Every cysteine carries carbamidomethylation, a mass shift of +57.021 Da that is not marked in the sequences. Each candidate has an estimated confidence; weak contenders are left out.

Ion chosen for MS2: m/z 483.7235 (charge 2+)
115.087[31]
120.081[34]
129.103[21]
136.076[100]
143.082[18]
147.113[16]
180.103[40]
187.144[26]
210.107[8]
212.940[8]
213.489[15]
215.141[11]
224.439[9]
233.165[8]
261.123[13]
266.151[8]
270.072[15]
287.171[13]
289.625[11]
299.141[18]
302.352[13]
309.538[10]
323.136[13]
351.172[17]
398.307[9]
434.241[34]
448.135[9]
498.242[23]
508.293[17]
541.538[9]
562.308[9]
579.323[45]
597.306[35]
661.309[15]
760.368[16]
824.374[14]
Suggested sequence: AAYYFGM(ox)K 99%
Elemental formula: C46H63N9O12S
Error: +0.8 ppm
Matched intensity: 54%
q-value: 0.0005
Protein's organism: Saccharomyces cerevisiae
Observed mass: 965.432 Da
Order not shown by the fragments: G6-M7
Peak annotations: 115.09 = a2, 120.08 = Imm-F, 129.10 = y1-H2O, 136.08 = Imm-Y, 143.08 = b2, 147.11 = y1, 287.17 = y3-CH4SO, 351.17 = y3, 434.24 = y4-CH4SO, 498.24 = y4, 597.31 = y5-CH4SO, 661.31 = y5, 760.37 = y6-CH4SO, 824.37 = y6

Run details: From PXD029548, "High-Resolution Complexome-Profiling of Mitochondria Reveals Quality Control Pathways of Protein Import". Species: Saccharomyces cerevisiae. Sample conditions: material: isolated mitochondria; extract: digitonin-solubilised protein complexes, blue native gel slice; fraction: gel slice 113. Cleaved with trypsin. These spectra were measured on Orbitrap Exploris 480.